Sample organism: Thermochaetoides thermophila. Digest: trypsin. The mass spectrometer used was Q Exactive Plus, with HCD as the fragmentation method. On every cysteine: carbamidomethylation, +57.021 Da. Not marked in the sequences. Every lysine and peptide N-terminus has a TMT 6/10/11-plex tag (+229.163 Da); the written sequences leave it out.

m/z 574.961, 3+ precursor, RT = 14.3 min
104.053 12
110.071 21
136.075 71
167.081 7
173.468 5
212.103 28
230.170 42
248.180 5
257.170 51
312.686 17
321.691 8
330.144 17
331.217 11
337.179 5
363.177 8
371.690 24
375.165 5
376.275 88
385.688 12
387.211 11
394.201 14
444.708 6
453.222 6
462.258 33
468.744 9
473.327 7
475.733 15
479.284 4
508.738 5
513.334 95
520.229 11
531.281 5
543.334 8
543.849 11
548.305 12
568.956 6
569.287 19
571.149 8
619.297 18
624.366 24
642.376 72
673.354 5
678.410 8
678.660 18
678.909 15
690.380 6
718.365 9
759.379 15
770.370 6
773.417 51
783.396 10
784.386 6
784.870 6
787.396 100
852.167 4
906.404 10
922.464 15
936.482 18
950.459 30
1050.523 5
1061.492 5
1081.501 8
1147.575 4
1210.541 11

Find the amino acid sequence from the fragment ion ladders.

The uncharged mass of the precursor at m/z 574.961 (3+) is 1721.861 Da.

Here is the y series, read from the C-terminus and starting from water plus a proton (19.018):
y1 376.275: +357.257 = K(+229.16)
y2 513.334: +137.059 = H
y3 642.376: +129.042 = E
y4 773.417: +131.041 = M
y5 936.482: +163.065 = Y
y6 1050.523: +114.041 = N
y7 1147.575: +97.052 = P
Difference between MH+ and the last y ion: 575.29 = a gap, not read here

b series, N-terminal residue first, counted from a proton (1.007):
b1 331.217: +330.210 = T with the terminal +229.16
b2 462.258: +131.041 = M
b4 673.354: +211.096 = possibly N + P
b5 787.396: +114.042 = N
b6 950.459: +163.063 = Y
b7 1081.501: +131.042 = M
b8 1210.541: +129.040 = E
Gap from the last b ion to MH+ - H2O: 494.32 = possibly H + K(+229.16)

Across the two ladders, b 462.258 to the complement of y 1147.575: 114.04 = N

The matching sequence is TMNPNYMEHK, which has a calculated mass of 1721.863 Da.

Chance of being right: 99%
Matched peaks:
ion	m/z
imm(M)	104.053
imm(H)	110.071
imm(Y)	136.075
int(NP)	212.103
intact tag	230.170
y2++	257.170
y3-H2O++	312.686
y3++	321.691
b1	331.217
int(PNY)	375.165
y1	376.275
y4++	387.211
b2	462.258
y5++	468.744
y2	513.334
a3	548.305
precursor-H2O+++	568.956
precursor-NH3+++	569.287
y3-H2O	624.366
y3	642.376
b4	673.354
b5-NH3	770.370
y4	773.417
b5	787.396
a6	922.464
y5	936.482
b6	950.459
y6	1050.523
b7	1081.501
y7	1147.575
b8	1210.541